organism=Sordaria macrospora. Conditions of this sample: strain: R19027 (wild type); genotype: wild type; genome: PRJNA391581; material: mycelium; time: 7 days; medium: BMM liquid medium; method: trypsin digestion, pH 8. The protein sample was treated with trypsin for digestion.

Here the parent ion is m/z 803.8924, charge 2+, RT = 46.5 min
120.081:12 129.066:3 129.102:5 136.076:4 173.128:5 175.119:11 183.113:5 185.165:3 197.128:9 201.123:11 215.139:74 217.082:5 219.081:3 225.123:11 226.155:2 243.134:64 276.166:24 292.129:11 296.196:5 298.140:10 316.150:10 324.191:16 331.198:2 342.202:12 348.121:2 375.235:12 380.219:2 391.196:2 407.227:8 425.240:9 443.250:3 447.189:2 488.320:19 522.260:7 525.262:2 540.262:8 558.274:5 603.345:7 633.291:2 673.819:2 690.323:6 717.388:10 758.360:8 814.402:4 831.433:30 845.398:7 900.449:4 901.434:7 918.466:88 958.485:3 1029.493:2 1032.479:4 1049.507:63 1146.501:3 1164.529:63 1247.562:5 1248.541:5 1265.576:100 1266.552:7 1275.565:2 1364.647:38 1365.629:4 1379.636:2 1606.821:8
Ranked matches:
1) EIVTN(deam)MSNNDLVTR - 99%
PTMs: deamidation on N5
Elemental formula: C65H111N19O26S
Calculated monoisotopic mass: 1605.7668 Da
Error: +2.1 ppm
Backbone bonds with an ion: 12 of 13
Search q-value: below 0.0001
Protein match: Pyrroloquinoline quinone-dependent pyranose dehydrogenase beta-propeller domain-containing protein (SMACR_09305, A0A8S8ZWW0)
Residues: 138-151
Order not shown by the fragments: E1-I2
Fragment matches: y1 at 175.119 | y2 at 276.166 | y3 at 375.235 | y4 at 488.320 | y5 at 603.345 | y6 at 717.388 | y7 at 831.433 | y8 at 918.466 | y9 at 1049.507 | y10 at 1164.529 | y11 at 1265.576 | y11^2 at 633.291 | y12 at 1364.647 | b2 at 243.134 | b3 at 342.202 | b4 at 443.250 | b5 at 558.274 | y7-NH3 at 814.402 | y8-H2O at 900.449 | y8-NH3 at 901.434 | y9-NH3 at 1032.479 | y11-H2O at 1247.562 | y11-NH3 at 1248.541 | y12-H2O^2 at 673.819 | b2-H2O at 225.123 | b3-H2O at 324.191 | b4-H2O at 425.240 | b5-H2O at 540.262 | a2 at 215.139 | int(VT-CO) at 173.128 | int(VT-H2O) at 183.113 | int(VT) at 201.123 | int(TN(deam)) at 217.082 | int(MS) at 219.081 | int(VTN(deam)-H2O) at 298.140 | int(VTN(deam)) at 316.150 | int(TN(deam)M) at 348.121 | int(VTN(deam)M) at 447.189